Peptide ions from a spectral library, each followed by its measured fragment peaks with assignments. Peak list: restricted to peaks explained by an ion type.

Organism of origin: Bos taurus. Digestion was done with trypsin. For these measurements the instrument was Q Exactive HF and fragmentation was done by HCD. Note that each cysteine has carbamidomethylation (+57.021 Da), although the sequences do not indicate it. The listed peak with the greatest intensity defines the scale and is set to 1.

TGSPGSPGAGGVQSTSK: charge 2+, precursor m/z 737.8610
155.082 (int. 0.077) [PG internal]
224.103 (int. 0.115) [GSP-H2O internal]
234.145 (int. 0.053) [y2]
242.114 (int. 0.247) [GSP internal]
246.108 (int. 0.078) [b3]
329.146 (int. 0.062) [SPGS internal]
422.227 (int. 0.058) [y4]
469.206 (int. 0.181) [b6-H2O]
487.217 (int. 0.133) [b6]
494.758 (int. 0.219) [y11²⁺]
529.269 (int. 0.129) [y12-H2O²⁺]
529.762 (int. 0.049) [y12-NH3²⁺]
538.273 (int. 0.116) [y12²⁺]
550.281 (int. 0.070) [y5]
606.300 (int. 0.072) [y14-H2O²⁺]
615.311 (int. 0.887) [y14²⁺]
649.822 (int. 0.075) [y15-H2O²⁺]
763.398 (int. 0.170) [y8]
834.430 (int. 0.055) [y9]
891.453 (int. 0.107) [y10]
988.507 (int. 1.000) [y11]
1075.543 (int. 0.109) [y12]
1132.563 (int. 0.082) [y13]
1229.610 (int. 0.100) [y14]
Reliability: high, 99%